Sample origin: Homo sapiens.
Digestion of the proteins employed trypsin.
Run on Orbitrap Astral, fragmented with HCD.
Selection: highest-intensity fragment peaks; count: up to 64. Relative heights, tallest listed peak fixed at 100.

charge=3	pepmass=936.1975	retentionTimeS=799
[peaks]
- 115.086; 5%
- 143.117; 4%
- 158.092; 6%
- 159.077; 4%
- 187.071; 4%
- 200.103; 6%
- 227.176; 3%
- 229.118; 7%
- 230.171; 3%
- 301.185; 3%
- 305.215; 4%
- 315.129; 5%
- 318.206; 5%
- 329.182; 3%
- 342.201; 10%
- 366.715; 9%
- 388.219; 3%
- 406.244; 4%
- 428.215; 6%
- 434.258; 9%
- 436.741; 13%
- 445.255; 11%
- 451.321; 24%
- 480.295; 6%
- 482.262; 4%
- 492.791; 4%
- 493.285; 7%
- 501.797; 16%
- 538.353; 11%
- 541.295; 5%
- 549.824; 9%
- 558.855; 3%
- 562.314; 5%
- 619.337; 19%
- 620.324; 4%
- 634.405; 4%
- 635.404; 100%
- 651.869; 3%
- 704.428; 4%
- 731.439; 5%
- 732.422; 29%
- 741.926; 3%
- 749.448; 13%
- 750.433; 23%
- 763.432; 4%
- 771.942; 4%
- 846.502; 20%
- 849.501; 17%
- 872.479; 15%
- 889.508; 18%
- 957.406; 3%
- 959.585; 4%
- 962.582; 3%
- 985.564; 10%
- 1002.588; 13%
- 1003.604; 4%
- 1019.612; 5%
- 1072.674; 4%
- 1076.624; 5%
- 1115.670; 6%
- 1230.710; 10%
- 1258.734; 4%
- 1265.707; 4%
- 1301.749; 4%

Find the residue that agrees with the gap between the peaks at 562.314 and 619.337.
The two peaks differ by 57.023; this matches glycine (G), residue mass 57.021.

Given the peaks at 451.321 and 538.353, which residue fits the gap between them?
Here the gap is 87.032, a match for serine (S) with its residue mass of 87.032.

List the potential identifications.
1. (tmtpro)-EQGLR(cit)LLDAQLSTGGIVDPSK(tmtpro)	very likely

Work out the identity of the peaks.
mz,ion
451.321,y1
538.353,y2
635.404,y3
318.206,y3 2+
750.433,y4
849.501,y5
962.582,y6
1019.612,y7
1076.624,y8
434.258,b1
562.314,b2
619.337,b3
732.422,b4
889.508,b5
445.255,b5 2+
1002.588,b6
501.797,b6 2+
1115.670,b7
1230.710,b8
1301.749,b9
771.942,b11 2+
366.715,y4-H2O 2+
872.479,b5-NH3
436.741,b5-NH3 2+
985.564,b6-NH3
492.791,b6-H2O 2+
493.285,b6-NH3 2+
549.824,b7-NH3 2+
763.432,b11-NH3 2+
704.428,a4
159.077,int. TG
187.071,int. DA
200.103,int. AQ
227.176,int. LL
229.118,int. LD
315.129,int. DAQ
329.182,int. QLS
342.201,int. LLD
428.215,int. LDAQ
305.215,tag ion